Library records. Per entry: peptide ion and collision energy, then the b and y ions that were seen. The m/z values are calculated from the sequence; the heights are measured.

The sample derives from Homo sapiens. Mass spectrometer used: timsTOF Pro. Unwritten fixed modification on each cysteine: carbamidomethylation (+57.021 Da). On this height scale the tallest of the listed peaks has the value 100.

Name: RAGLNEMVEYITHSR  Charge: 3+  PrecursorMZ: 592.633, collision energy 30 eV
262.151 15 y2
386.692 19 b7++
388.706 23 y6++
398.251 27 b4
399.210 20 y3
500.258 12 y4
500.748 8 b9++
502.762 26 y8++
512.294 15 b5
582.279 13 b10++
613.342 66 y5
638.821 20 b11++
641.337 100 b6
689.825 8 y11++
746.367 4 y12++
772.377 22 b7
776.405 32 y6
871.445 15 b8
905.448 29 y7
1000.488 18 b9
1004.516 11 y8
1163.551 4 b10

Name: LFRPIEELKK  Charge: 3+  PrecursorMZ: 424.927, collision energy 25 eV
261.160 5 b2
275.208 23 y2
388.292 9 y3
417.261 26 b3
506.811 15 y8++
514.314 8 b4
517.334 24 y4
580.345 100 y9++
627.398 12 b5
646.377 9 y5
756.440 14 b6
759.461 9 y6
856.514 16 y7
885.483 22 b7

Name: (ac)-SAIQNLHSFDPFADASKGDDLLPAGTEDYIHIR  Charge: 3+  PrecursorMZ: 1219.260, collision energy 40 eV
425.262 62 y3
636.323 38 y11++
669.357 70 b6
806.416 80 b7
893.448 69 b8
1022.474 17 b19++
1040.516 67 b9
1046.526 100 y8
1129.058 44 y21++
1155.543 61 b10
1174.585 100 y10
1193.072 17 b22++
1241.598 17 b23++
1251.119 42 y23++
1252.596 16 b11
1271.638 69 y11

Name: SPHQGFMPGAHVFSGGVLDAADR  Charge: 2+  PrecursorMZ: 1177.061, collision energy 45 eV
432.220 76 y4
450.210 100 b4
785.340 40 b7
939.414 37 b9
1343.670 63 y13

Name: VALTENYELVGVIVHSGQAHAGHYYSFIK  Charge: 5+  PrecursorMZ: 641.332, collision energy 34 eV
260.197 41 y2
284.197 41 b3
329.184 63 y5++
407.265 49 y3
479.245 31 y7++
494.297 43 y4
514.287 38 b5
543.274 54 y9++
611.804 44 y10++
628.330 20 b6
647.322 35 y11++
657.361 41 y5
711.352 21 y12++
739.862 51 y13++
783.378 66 y14++
791.393 23 b7
820.424 26 y6
851.908 48 y15++
901.442 100 y16++
920.436 37 b8
957.984 9 y17++
1007.518 26 y18++
1014.504 21 y8
1033.520 17 b9
1036.029 32 y19++
1085.542 31 y9
1085.563 54 y20++
1222.600 20 y10

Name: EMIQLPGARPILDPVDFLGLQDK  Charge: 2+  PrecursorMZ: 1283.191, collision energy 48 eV
390.198 17 y3
560.304 17 y5
615.317 55 b5
673.388 100 y6
712.370 17 b6
935.483 72 y8
996.530 17 b9
1131.604 21 y10

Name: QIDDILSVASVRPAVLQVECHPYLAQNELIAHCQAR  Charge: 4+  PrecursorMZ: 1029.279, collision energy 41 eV
242.150 100 b2
336.156 85 y5++
357.177 43 b3
371.674 84 y6++
472.204 15 b4
484.758 56 y8++
534.245 50 y4
585.288 70 b5
649.359 52 b12++
671.304 28 y5
698.372 48 b6
742.341 67 y6
839.480 93 b16++
855.425 12 y7
968.509 38 y8
1017.565 28 b19++
1105.515 30 y18++
1141.610 50 b11
1166.110 74 b21++
1211.595 39 y10
1410.691 13 y12

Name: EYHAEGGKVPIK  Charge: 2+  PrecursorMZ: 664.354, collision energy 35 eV
260.197 14 y2
357.250 88 y3
430.172 100 b3
456.318 22 y4
501.209 49 b4
584.413 33 y5
630.252 6 b5
641.434 6 y6
687.273 17 b6
698.456 51 y7
744.295 34 b7
827.499 59 y8
872.390 37 b8
898.536 64 y9
971.458 38 b9
1035.595 34 y10